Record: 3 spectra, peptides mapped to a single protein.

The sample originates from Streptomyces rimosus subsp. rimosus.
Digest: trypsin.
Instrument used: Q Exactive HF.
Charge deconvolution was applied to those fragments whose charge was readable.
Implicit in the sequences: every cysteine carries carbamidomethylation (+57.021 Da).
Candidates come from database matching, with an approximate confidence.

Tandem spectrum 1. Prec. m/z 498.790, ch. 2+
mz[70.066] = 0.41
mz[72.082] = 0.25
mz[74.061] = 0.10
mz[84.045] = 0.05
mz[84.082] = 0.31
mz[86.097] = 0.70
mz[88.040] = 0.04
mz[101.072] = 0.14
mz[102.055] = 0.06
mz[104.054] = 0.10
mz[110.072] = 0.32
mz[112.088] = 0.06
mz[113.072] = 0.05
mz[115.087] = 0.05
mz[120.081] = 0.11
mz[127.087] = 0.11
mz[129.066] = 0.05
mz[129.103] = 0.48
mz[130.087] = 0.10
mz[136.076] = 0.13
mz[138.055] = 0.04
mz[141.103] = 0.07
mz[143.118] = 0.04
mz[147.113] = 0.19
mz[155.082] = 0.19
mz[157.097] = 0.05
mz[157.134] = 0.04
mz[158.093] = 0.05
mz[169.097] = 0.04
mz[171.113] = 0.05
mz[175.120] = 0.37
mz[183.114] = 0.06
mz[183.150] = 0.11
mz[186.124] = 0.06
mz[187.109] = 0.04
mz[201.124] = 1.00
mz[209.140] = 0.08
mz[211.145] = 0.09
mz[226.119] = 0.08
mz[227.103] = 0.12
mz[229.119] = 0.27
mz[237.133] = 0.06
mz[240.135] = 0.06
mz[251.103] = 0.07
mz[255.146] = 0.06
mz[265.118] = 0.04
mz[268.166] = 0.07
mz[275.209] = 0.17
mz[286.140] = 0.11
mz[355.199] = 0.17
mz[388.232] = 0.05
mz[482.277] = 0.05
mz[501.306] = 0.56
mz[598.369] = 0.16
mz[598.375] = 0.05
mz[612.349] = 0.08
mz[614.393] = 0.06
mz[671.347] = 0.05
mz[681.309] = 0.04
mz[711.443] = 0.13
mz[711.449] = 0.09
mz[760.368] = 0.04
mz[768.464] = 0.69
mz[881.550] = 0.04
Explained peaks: 147.11 is y1 +K | 275.21 is y2 +K | 501.31 is y4 +PE | 614.39 is y5 +L | 711.44 is y6 +P | 768.46 is y7 +G | 881.55 is y8 +L | 229.12 is b2 +DL | 286.14 is b3 +G | 129.10 is y1-H2O | 130.09 is y1-NH3 | 88.04 is a1 | 201.12 is a2 | 127.09 is GP-CO internal | 143.12 is LG-CO internal | 155.08 is GP internal | 171.11 is LG internal | 183.15 is PL-CO internal | 211.15 is PL internal | 227.10 is PE internal | 268.17 is LGP internal | 355.20 is PEK internal | 70.07 is imm(P) | 84.05 is imm(E-H2O) | 84.08 is imm(K-NH3) | 86.10 is imm(L/I) | 102.06 is imm(E)
Peptide call: DLGPLPEKK
Estimated confidence: 99%

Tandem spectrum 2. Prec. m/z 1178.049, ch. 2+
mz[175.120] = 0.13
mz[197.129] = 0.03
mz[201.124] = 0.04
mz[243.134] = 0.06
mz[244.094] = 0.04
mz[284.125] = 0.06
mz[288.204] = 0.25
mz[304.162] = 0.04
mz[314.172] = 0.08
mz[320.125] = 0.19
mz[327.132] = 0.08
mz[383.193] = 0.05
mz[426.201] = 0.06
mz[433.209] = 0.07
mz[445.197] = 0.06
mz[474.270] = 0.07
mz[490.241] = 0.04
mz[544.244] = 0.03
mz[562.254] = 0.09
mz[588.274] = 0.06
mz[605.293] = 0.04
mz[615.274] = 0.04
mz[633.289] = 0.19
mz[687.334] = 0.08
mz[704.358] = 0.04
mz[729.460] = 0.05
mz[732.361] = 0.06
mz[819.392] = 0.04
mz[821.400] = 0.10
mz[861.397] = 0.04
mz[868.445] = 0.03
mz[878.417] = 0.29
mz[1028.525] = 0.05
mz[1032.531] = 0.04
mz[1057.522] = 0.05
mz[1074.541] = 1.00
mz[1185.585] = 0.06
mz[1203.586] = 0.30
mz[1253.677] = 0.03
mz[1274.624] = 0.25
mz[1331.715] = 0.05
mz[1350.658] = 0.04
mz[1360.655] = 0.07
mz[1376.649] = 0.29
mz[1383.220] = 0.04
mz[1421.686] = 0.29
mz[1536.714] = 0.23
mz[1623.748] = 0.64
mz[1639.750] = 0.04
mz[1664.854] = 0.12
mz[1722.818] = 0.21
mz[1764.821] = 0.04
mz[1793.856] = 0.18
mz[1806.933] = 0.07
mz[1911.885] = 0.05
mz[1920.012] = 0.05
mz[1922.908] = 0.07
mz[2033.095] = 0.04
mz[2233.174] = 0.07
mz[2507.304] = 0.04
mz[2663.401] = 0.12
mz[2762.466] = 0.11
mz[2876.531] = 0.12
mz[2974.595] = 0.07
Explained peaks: 175.12 is y1 +R | 304.16 is y2 +E | 490.24 is y3 +W | 821.40 is y6 +PSF | 878.42 is y7 +G | 1074.54 is y9 +PV | 1203.59 is y10 +E | 1274.62 is y11 +A | 1421.69 is y12 +F | 1536.71 is y13 +D | 1623.75 is y14 +S | 1722.82 is y15 +V | 1793.86 is y16 +A | 1922.91 is y17 +E | 320.13 is b3 +DGF | 433.21 is b4 +L | 562.25 is b5 +E | 633.29 is b6 +A | 732.36 is b7 +V | 819.39 is b8 +S | 861.40 is y7-NH3 | 1057.52 is y9-NH3 | 1185.59 is y10-H2O | 544.24 is b5-H2O | 615.27 is b6-H2O | 605.29 is a6 | 197.13 is PV internal | 243.13 is LE internal | 314.17 is LEA internal | 383.19 is EPVG internal
Peptide call: DGFLEAVSDFAEPVGPSFWER
Estimated confidence: 99%

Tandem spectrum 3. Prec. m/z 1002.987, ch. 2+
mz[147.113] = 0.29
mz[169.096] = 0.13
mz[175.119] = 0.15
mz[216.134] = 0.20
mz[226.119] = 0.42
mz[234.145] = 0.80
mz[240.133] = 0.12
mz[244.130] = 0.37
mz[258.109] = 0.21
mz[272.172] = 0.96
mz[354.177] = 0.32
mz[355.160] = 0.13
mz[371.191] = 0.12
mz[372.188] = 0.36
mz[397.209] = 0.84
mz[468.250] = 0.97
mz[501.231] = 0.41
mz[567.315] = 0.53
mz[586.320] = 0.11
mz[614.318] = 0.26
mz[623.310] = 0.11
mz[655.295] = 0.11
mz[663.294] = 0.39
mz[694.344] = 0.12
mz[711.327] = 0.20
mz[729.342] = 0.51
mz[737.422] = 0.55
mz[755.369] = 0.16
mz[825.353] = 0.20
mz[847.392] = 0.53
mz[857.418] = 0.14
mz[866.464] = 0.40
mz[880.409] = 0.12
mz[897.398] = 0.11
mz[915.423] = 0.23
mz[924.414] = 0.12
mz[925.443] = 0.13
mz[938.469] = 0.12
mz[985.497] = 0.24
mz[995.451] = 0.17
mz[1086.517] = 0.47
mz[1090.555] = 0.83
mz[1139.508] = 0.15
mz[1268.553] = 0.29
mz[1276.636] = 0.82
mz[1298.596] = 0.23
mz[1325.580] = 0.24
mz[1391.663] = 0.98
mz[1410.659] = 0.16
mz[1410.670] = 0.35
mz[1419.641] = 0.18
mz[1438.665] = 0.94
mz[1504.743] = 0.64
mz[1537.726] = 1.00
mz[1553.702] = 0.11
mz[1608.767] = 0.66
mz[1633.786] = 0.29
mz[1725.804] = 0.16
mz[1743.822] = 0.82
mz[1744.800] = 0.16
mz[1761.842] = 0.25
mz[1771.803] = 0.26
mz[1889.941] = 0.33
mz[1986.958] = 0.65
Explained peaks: 147.11 is y1 +K | 234.15 is y2 +S | 397.21 is y3 +Y | 468.25 is y4 +A | 567.32 is y5 +V | 737.42 is y7 +GI | 866.46 is y8 +E | 1090.56 is y10 +SH | 1276.64 is y11 +W | 1391.66 is y12 +D | 1504.74 is y13 +L | 1633.79 is y14 +E | 1761.84 is y15 +Q | 1889.94 is y16 +K | 244.13 is b2 +DK | 372.19 is b3 +Q | 501.23 is b4 +E | 614.32 is b5 +L | 729.34 is b6 +D | 915.42 is b7 +W | 1139.51 is b9 +SH | 1268.55 is b10 +E | 1325.58 is b11 +G | 663.29 is b11 2+ | 1438.67 is b12 +I | 1537.73 is b13 +V | 1608.77 is b14 +A | 1743.82 is y15-H2O | 226.12 is b2-H2O | 354.18 is b3-H2O | 355.16 is b3-NH3 | 711.33 is b6-H2O | 216.13 is a2 | 586.32 is a5 | 1410.67 is a12 | 258.11 is QE internal | 371.19 is QEL internal
Peptide call: DKQELDWSHEGIVAYSK
Estimated confidence: 99%

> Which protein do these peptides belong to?
Cytochrome bc1 complex Rieske iron-sulfur subunit (aioB, A0ABY3Z8I0).

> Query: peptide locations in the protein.
DLGPLPEKK (188-196), DKQELDWSHEGIVAYSK (263-279), DGFLEAVSDFAEPVGPSFWER (333-353).

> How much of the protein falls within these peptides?
The peptides cover 47 of the 354 residues, i.e. 13%.